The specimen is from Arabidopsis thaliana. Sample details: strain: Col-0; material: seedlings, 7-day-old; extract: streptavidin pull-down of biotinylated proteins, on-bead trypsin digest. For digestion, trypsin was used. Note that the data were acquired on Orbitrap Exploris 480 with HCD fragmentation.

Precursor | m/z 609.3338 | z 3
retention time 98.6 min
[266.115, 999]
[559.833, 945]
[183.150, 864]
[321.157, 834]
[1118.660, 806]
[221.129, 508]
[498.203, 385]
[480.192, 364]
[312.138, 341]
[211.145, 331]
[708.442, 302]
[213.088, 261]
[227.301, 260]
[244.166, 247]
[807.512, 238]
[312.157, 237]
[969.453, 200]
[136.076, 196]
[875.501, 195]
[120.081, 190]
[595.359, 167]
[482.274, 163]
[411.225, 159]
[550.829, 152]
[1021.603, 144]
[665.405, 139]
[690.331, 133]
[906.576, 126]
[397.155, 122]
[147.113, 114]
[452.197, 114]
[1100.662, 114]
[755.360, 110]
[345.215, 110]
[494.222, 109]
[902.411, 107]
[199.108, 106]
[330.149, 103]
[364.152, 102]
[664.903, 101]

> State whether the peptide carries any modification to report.
Yes. To report: cyclisation to pyroglutamate on the N-terminus.

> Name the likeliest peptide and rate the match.
1. (pyro)-QGPMTPLPDVVIIHTPK 99%

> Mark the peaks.
y1 (147.113) | y2 (244.166) | y3 (345.215) | y4 (482.274) | y5 (595.359) | y6 (708.442) | y7 (807.512) | y8 (906.576) | y9 (1021.603) | y10 (1118.660) | y10(2+) (559.833) | y12(2+) (664.903) | b3 (266.115) | b4 (397.155) | b5 (498.203) | y10-H2O(2+) (550.829) | b5-H2O (480.192) | b7-H2O (690.331) | b9-H2O (902.411) | PL-CO internal (183.150) | TP internal (199.108) | PL internal (211.145) | PD internal (213.088) | PMT-H2O internal (312.138) | PDV internal (312.157) | PMT internal (330.149) | PDVV internal (411.225) | y12(2+) isotope (665.405)

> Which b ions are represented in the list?
b3, b4 and b5.

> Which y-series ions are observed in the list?
y1, y2, y3, y4, y5, y6, y7, y8, y9, y10 and y12.

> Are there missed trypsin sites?
No, none.